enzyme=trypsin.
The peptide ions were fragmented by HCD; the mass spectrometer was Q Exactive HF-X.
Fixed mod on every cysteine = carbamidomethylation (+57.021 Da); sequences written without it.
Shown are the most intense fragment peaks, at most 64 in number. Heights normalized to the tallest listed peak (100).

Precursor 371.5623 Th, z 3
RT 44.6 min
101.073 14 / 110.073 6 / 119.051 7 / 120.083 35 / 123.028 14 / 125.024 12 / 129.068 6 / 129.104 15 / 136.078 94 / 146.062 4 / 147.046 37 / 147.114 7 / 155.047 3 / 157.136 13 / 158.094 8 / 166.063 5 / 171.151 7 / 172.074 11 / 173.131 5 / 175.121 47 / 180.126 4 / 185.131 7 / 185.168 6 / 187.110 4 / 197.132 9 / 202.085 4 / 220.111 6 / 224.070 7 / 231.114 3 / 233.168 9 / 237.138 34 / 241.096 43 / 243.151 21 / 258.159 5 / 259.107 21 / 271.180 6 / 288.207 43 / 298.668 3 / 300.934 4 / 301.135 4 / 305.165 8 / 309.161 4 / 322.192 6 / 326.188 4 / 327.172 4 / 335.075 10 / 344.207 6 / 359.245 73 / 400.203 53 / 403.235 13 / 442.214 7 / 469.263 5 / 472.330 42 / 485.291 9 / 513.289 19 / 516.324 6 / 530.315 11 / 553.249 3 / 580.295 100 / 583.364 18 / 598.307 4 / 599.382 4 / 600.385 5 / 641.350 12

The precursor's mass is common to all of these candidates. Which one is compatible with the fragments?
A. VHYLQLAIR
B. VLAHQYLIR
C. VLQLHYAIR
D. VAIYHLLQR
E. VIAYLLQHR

A, i.e. VHYLQLAIR. Matching b and y ions: 10 for A, 2 for B, 4 for C, 1 for D and 1 for E.

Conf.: 0.99
Peak labels: 101.073 [imm(Q)]; 110.073 [imm(H)]; 136.078 [imm(Y)]; 157.136 [internal LA-CO]; 158.094 [y1-NH3]; 175.121 [y1]; 180.126 [y3^2]; 185.131 [internal LA]; 237.138 [b2]; 271.180 [y2-NH3]; 288.207 [y2]; 301.135 [internal HY]; 359.245 [y3]; 400.203 [b3]; 472.330 [y4]; 485.291 [a4]; 513.289 [b4]; 583.364 [y5-NH3]; 600.385 [y5]; 641.350 [b5]